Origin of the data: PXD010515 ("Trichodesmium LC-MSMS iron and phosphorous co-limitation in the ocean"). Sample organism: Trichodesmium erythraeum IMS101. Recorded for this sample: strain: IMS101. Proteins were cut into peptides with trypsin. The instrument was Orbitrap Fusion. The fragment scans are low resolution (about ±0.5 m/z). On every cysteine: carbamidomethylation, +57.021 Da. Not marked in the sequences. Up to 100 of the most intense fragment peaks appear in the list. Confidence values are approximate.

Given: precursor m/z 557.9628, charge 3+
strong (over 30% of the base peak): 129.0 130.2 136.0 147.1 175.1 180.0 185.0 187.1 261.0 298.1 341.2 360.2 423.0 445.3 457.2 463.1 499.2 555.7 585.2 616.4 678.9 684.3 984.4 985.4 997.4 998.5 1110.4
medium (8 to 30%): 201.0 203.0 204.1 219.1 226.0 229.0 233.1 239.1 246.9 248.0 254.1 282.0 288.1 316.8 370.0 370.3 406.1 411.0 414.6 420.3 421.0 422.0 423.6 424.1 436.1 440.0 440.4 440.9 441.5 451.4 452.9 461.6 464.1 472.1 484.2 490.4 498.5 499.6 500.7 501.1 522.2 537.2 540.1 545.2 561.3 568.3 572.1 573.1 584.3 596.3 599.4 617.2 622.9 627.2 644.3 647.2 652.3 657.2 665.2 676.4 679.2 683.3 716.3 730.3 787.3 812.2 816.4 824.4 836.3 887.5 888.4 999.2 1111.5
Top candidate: TTIM[Oxidation]VIGGAEDKVHGK
Conf.: firm, 99%
Competing matches: none
Theoretical neutral mass: 1670.8662 Da | Explained intensity: 31% | Backbone bonds with an ion: 12 of 15 | Protein: Cyanophycinase (Tery_1964, Q113V8) | Protein positions: 18-33 | Protein's organism: Trichodesmium erythraeum | Order taken from the database: G7-A9
What each peak is:
ion	m/z
y10	997.4
y10 13C	998.5
y10^2	499.2
y11	1110.4
a2	175.1
y11^2	555.7
y13^2	678.9
y1-18	129.0
b4	463.1
y3	341.2
b3-18	298.1
y1	147.1
b2-18	185.0
y5	568.3
y2	204.1
y4	440.0
b6-18 or b13-18^2	657.2
y11 13C	1111.5
b2	203.0
y7	812.2
y6	683.3
a3	288.1